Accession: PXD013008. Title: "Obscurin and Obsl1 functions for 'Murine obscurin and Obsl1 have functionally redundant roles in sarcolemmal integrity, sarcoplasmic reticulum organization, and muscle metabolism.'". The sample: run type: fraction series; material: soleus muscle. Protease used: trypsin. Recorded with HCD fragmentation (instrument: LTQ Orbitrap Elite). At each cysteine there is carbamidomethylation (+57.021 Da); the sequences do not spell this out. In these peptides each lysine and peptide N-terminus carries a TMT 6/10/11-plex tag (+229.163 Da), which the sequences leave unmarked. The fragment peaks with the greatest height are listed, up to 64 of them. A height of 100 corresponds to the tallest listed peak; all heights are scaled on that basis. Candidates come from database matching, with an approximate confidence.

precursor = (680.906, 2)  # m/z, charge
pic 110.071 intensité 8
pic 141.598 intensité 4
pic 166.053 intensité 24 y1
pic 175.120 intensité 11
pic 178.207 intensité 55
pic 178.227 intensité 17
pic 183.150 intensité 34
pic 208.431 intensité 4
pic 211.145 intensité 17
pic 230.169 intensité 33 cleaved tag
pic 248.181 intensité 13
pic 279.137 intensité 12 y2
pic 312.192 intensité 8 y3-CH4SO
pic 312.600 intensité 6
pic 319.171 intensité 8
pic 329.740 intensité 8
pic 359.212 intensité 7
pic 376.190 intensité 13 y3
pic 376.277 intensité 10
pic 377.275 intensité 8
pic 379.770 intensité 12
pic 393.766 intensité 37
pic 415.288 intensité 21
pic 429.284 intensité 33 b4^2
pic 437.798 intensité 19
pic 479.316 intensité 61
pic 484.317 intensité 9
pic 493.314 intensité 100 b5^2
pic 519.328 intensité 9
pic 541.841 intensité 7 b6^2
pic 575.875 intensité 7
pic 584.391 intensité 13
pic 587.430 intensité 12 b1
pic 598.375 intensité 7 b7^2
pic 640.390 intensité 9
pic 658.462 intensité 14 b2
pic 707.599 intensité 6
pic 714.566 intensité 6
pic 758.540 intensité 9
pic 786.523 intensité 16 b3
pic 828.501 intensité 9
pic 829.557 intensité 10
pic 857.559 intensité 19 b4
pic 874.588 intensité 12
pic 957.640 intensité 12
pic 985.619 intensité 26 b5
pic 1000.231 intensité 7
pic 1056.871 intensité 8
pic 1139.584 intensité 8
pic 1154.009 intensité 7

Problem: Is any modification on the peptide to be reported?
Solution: Yes, it carries oxidation on M8.

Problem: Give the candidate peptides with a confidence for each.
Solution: KAQAQPIM(+15.99) - 99%

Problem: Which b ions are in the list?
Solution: b1, b2, b3, b4, b5, b6 and b7.